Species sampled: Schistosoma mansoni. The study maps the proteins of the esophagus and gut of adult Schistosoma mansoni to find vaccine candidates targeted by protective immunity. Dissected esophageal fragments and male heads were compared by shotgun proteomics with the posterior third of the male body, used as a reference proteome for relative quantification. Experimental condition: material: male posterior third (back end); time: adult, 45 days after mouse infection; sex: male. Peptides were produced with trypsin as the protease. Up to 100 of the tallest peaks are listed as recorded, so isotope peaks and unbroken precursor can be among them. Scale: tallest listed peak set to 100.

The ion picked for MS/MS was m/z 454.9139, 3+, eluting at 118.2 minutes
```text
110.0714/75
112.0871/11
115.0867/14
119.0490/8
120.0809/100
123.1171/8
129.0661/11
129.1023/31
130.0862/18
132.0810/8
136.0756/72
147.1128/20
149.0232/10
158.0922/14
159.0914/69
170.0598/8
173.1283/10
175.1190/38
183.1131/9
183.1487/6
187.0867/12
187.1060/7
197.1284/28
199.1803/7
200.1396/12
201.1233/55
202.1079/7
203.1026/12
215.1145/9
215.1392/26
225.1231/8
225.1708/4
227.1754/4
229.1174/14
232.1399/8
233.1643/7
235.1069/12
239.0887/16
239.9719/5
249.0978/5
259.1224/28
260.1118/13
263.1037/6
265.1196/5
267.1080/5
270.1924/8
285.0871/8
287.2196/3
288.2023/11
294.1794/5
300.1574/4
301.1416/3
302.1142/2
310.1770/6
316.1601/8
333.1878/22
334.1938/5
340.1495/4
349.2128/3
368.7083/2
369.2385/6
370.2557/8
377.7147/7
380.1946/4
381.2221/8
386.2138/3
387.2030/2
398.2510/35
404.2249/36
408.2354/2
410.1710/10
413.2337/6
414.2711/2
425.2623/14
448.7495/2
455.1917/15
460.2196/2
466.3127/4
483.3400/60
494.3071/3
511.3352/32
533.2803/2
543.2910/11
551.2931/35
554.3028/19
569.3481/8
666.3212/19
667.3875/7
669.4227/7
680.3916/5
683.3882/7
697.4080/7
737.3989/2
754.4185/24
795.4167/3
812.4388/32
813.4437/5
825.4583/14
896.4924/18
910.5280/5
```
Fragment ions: 175.12 is y1 +R, 232.14 is y2 +G, 333.19 is y3 +T, 404.22 is y4 +A, 551.29 is y5 +F, 666.32 is y6 +D, 270.19 is b2 +RL, 398.25 is b3 +Q, 511.34 is b4 +L, 697.41 is b5 +W, 349.21 is b5(2+), 812.44 is b6 +D, 158.09 is y1-17, 215.11 is y2-17, 316.16 is y3-17, 386.21 is y4-18, 533.28 is y5-18, 381.22 is b3-17, 494.31 is b4-17, 680.39 is b5-17, 795.42 is b6-17, 370.26 is a3, 483.34 is a4, 669.42 is a5, 112.09 is imm. R-17, 120.08 is imm. F, 159.09 is imm. W, 334.19 is y3+i, 813.44 is b6+i
Putative peptide: RLQLWDFATGR
Certainty: confident
Mods: none; Calculated monoisotopic mass: 1361.7204 Da; Mass error: -0.4 ppm; Precursor neutral mass: 1361.720 Da